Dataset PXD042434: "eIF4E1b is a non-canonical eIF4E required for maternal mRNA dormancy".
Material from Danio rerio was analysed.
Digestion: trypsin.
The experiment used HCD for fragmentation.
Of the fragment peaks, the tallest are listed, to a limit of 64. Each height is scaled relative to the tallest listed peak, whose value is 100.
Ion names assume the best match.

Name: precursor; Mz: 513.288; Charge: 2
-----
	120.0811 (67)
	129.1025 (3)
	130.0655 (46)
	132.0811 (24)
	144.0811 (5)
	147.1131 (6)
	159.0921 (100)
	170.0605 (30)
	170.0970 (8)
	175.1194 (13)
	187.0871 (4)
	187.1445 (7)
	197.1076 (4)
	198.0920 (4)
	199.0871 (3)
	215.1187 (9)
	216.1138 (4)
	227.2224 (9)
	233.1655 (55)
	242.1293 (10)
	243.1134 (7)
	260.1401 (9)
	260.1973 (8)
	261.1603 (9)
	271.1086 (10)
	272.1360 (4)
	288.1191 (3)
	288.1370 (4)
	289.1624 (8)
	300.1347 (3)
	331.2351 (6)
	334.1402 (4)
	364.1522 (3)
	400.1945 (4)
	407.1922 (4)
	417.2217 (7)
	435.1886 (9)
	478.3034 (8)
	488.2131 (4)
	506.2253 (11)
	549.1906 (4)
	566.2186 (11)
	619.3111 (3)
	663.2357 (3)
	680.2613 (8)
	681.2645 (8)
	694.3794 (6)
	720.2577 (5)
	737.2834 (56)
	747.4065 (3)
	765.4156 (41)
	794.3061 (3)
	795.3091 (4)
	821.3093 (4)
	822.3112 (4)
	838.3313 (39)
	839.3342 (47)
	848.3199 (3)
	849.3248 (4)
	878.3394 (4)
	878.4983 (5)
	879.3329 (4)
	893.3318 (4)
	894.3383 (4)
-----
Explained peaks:
  147.11 y1
  260.20 y2
  331.24 y3
  478.30 y4
  694.38 y6
  765.42 y7
  878.50 y8
  261.16 b2
  129.10 y1-H2O
  747.41 y7-H2O
  233.17 a2
  288.12 internal-ATD
  334.14 internal-DFA
  364.15 internal-TDF
  435.19 internal-ATDF
  120.08 immonium F
Suggested sequence: FIATDFALK
ID confidence: 99%
Modified residues: none | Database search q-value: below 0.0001 | Protein: Nardilysin (nrd1a, A0AC58HPQ1) | Position in protein: 597-605 | Observed mass: 1024.561 Da